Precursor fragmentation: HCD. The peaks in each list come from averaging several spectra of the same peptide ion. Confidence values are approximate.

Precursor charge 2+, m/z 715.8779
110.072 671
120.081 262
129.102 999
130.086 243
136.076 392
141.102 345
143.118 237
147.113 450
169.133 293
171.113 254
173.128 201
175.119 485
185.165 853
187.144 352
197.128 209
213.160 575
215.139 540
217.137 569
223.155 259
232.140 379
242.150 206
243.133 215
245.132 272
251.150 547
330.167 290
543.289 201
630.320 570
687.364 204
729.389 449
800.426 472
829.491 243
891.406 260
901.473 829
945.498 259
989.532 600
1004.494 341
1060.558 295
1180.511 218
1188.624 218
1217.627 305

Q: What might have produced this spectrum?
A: ELSSLTAVSPVDGR
Confidence: very high, 99%

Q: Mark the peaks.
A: y(1) (175.119), y(2) (232.140), y(5) (543.289), y(6) (630.320), y(7) (729.389), y(8) (800.426), y(9) (901.473), y(12) (1188.624), b(2) (243.133), b(3) (330.167), a(2) (215.139)

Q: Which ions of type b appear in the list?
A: b2 and b3.

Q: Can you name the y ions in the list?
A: y1, y2, y5, y6, y7, y8, y9 and y12.

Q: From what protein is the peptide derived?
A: Adenylosuccinate lyase (purB, P0AB89), residues 2 to 15.